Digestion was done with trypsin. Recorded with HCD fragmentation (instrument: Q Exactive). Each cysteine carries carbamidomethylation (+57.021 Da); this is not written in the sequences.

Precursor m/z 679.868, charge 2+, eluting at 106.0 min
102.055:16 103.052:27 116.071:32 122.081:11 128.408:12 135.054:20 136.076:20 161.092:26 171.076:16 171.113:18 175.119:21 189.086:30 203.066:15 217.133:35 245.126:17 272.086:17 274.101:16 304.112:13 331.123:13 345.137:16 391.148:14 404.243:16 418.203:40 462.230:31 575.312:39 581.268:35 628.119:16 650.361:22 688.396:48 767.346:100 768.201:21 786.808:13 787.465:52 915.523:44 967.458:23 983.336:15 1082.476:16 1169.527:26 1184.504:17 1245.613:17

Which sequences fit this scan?
IGSDAQVIIGTER
Estimated probability: 0.99

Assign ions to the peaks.
y1 175.119 | y4 462.230 | y5 575.312 | y6 688.396 | y7 787.465 | y8 915.523 | b2 171.113 | int(SDA) 274.101 | int(GSDA) 331.123 | Imm-E 102.055

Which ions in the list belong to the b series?
b2.

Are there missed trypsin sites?
Count: 0.